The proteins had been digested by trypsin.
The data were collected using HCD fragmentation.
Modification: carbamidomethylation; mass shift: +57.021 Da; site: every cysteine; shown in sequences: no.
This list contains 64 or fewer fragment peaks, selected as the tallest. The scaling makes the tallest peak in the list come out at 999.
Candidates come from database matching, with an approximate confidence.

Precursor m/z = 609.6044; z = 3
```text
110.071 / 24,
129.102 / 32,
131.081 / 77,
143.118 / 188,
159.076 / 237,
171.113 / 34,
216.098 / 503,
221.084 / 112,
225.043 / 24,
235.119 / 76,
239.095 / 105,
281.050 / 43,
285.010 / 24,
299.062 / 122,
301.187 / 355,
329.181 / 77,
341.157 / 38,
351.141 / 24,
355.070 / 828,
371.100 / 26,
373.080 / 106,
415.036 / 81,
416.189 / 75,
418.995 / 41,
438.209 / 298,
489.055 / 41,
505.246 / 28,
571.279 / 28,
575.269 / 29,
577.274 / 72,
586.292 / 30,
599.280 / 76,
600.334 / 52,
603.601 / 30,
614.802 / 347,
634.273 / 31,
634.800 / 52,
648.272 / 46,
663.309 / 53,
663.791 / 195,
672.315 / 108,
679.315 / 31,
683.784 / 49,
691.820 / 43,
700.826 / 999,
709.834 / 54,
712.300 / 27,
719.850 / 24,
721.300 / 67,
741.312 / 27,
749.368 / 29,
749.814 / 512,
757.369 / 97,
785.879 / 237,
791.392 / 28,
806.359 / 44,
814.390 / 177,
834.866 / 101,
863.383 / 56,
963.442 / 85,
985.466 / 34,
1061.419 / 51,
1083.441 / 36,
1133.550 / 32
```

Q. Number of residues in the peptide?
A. 18 residues in total.

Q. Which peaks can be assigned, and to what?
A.
700.83 → y(14)-H3PO4++
749.81 → y(14)++
216.10 → b(3)+
301.19 → a(4)+
614.80 → y(12)-H3PO4++
438.21 → y(5)+
159.08 → b(2)+
785.88 → y(16)-H3PO4++
663.79 → y(12)++
143.12 → internal GI-CO
814.39 → y(17)-H3PO4++
672.32 → y(13)-H3PO4++
834.87 → y(16)++
757.37 → y(15)-H3PO4++
131.08 → a(2)+
329.18 → b(4)+
235.12 → internal HP
416.19 → internal GDSR
721.30 → y(13)++
863.38 → y(17)++
806.36 → y(15)++
341.16 → y(4)+
1083.44 → y(10)+
171.11 → internal GI
985.47 → y(10)-H3PO4+
603.60 → precursor-H2O+++
575.27 → y(6)+
712.30 → y(13)-H2O++
110.07 → imm(H)

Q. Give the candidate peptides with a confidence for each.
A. TGGIGDSRPPS[Phospho]FHPHAGG
Confidence: very likely
Alternative assignments: none